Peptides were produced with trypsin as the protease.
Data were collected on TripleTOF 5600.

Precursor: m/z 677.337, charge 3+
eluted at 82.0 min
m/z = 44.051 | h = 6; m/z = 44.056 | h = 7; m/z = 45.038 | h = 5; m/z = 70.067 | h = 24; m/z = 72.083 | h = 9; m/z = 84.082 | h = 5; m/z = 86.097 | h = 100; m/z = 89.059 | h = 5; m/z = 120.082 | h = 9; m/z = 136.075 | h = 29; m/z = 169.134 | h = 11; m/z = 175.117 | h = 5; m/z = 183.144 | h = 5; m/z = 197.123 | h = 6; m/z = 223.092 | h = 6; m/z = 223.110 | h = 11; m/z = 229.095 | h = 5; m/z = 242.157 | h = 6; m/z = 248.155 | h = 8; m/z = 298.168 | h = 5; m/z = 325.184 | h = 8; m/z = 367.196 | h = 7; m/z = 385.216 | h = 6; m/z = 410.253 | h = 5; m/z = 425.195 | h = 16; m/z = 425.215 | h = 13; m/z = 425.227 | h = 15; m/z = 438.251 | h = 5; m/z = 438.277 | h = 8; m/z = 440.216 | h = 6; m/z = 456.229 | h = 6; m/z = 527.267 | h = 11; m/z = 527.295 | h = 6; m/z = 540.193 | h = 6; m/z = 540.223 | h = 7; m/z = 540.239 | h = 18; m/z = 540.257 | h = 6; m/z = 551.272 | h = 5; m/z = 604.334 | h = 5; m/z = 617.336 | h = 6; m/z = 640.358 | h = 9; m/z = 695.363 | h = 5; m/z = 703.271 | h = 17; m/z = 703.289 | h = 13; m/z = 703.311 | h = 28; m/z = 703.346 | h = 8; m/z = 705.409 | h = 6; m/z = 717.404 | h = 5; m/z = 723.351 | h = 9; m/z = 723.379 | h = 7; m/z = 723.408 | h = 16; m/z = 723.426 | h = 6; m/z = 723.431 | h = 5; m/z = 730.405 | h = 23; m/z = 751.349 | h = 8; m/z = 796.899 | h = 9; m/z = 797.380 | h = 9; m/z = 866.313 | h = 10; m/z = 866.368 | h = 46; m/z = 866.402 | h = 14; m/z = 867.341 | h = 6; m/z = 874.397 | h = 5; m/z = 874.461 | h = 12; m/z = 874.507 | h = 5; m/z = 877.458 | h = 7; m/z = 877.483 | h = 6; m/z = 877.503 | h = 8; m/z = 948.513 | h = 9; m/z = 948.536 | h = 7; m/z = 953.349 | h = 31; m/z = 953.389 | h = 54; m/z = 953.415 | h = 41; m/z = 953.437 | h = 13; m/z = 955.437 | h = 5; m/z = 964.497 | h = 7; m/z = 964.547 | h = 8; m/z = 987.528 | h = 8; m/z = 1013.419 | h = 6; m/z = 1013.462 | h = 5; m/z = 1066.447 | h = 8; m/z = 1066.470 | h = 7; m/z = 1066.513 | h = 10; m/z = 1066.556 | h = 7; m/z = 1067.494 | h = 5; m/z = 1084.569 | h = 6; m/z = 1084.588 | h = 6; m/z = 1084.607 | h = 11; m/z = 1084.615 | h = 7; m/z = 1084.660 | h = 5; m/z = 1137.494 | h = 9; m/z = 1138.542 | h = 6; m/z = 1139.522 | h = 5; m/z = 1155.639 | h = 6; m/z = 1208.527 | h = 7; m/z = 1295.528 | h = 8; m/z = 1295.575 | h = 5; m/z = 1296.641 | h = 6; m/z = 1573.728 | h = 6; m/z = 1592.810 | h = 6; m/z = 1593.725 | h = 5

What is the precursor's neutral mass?
First m/z − 1.00728, then × 3: 2028.989 Da.

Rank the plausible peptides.
AGIPVPSLSAAISYYDSYR 0.99

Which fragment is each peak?
44.051 a(1) | 70.067 imm(P) | 72.083 imm(V) | 86.097 imm(L/I) | 136.075 imm(Y) | 175.117 y(1) | 242.157 b(3) | 425.215 y(3) | 438.277 b(5) | 540.239 y(4) | 604.334 b(7)-H2O | 703.311 y(5) | 717.404 b(8)-H2O | 796.899 y(14)++ | 866.368 y(6) | 953.389 y(7) | 964.547 b(11) | 1066.470 y(8) | 1137.494 y(9) | 1208.527 y(10) | 1295.575 y(11) | 1592.810 y(14)

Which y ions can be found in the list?
y1, y3, y4, y5, y6, y7, y8, y9, y10, y11 and y14.

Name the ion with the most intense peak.
The peak at m/z 86.097 is the ion imm(L/I), which here means the immonium ion of leucine or isoleucine.